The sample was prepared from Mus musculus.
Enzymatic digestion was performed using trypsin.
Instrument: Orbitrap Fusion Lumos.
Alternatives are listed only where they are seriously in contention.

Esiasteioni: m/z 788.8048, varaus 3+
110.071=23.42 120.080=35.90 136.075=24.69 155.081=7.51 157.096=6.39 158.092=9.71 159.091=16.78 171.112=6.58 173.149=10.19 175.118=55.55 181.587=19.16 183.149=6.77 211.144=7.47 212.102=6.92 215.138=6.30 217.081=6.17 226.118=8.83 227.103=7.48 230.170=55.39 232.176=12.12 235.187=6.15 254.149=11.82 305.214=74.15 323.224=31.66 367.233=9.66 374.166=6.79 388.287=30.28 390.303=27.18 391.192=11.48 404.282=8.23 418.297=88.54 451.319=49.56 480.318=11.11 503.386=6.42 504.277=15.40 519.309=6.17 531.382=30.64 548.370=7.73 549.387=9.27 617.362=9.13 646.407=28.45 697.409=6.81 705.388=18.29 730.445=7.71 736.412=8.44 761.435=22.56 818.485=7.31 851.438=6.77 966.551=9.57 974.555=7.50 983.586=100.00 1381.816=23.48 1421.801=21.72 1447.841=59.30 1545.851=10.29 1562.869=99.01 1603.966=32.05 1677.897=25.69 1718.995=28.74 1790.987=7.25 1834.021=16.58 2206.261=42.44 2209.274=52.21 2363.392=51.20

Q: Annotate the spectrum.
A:
158.09	y1-NH3
175.12	y1
254.15	internal PVG
305.21	tag ion
367.23	internal PVGL
374.17	y3-NH3
390.30	a1
391.19	y3
418.30	b1
480.32	internal PVGLL
503.39	a2
504.28	y4
531.38	b2
617.36	y5
646.41	b3
730.45	y6
736.41	internal DTSK[TMTpro]
761.44	b4
983.59	y9
1381.82	b7
1603.97	y12
1719.00	y13
1834.02	y14

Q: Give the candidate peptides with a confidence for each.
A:
1. [TMTpro]-LLN[Deamidated]DTSK[TMTpro]PVGLLLSER	very high